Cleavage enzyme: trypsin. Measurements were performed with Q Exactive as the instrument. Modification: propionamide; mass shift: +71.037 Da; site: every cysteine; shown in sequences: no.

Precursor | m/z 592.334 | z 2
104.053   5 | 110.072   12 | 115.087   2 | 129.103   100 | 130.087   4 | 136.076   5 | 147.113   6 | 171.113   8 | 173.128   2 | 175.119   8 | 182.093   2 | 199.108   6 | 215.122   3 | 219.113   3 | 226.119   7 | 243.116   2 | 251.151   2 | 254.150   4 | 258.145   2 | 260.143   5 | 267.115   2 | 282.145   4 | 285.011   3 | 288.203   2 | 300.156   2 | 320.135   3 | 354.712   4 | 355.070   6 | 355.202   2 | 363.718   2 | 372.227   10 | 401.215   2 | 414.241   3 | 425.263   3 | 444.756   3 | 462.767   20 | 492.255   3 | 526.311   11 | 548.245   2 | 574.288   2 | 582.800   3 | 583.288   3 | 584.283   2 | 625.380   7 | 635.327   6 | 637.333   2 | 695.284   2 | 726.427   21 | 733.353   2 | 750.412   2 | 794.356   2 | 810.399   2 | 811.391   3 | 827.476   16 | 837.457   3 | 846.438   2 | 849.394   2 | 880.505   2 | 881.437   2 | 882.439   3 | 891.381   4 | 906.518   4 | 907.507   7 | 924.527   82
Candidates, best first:
* MKPTTVTHLR, 0.99
Molecular formula: C51H90N16O14S | Calculated mass: 1182.6543 Da | Cleavages seen: 8 of 9 | Observed mass: 1182.653 Da
Fragment matches:
y8	924.53
y6	726.43
y8++	462.77
y7	827.48
immonium H	110.07
y4	526.31
int PT-CO	171.11
y1	175.12
y5	625.38
y8-NH3	907.51
int PT	199.11
b2	260.14
immonium M	104.05
y6-H2O++	354.71
int PTT-H2O	282.15
y8-H2O	906.52
y7++	414.24
y3	425.26
y6-NH3++	355.20
y2	288.20
y6++	363.72
int HL	251.15
int PTT	300.16
int PTTVTH	637.33
b2-NH3	243.12